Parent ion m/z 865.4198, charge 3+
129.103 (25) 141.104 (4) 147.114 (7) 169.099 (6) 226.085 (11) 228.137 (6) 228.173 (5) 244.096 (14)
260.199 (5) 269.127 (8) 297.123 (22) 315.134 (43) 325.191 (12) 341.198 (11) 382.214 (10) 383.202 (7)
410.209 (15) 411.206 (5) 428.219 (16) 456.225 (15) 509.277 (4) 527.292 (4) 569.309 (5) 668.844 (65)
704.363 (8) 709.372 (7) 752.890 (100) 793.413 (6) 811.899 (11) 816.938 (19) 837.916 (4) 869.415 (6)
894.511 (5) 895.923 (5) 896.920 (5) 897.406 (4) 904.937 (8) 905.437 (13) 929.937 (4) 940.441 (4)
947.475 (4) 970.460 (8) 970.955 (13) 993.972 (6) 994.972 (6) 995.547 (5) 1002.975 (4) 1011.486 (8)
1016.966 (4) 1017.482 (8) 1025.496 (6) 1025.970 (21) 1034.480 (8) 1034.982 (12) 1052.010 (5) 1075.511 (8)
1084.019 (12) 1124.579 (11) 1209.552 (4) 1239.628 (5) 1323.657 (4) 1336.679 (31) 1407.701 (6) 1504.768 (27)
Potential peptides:
- ENALVQMADGNQAQLAM[+15.9949]SHLN[+0.9840]GHK - 99%
Modifications: oxidation on M17 and deamidation on N21 | Formula: C106H172N34O38S2 | Error: +14.0 ppm | Share of listed intensity explained: 46% | Cleavages seen: 17 of 23 | From protein: Polypyrimidine tract-binding protein 1 (PTBP1, P26599) | Neutral mass: 2593.238 Da | Order not fixed by the main ion series: E1-N2, G10-Q12, A13-Q14, S18-H19, G22-H23
Ions assigned: y1-H2O at 129.103, y1 at 147.114, b2-H2O at 226.085, b2 at 244.096, b3-H2O at 297.123, b3 at 315.134, y3 at 341.198, b4-H2O at 410.209, b4 at 428.219, y4 at 456.225, b5-H2O at 509.277, b5 at 527.292, y5 at 569.309, y7 at 793.413, y15^2+ at 811.899, y16^2+ at 869.415, y17-H2O^2+ at 895.923, y17^2+ at 904.937, y17^2+ isotope at 905.437, y8 at 940.441, y9-CH4SO at 947.475, y18^2+ at 970.460, y18^2+ isotope at 970.955, y9 at 1011.486, y19-NH3^2+ at 1025.970, y19^2+ at 1034.480, y19^2+ isotope at 1034.982, y20-NH3^2+ at 1075.511, y20^2+ at 1084.019, y10 at 1124.579, y12 at 1323.657

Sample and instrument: The sample was sourced from Homo sapiens. Sample conditions: strain: A431; extract: RNA pulldown, in-gel tryptic digest. Digestion enzyme: trypsin. Measured on Orbitrap Fusion (HCD).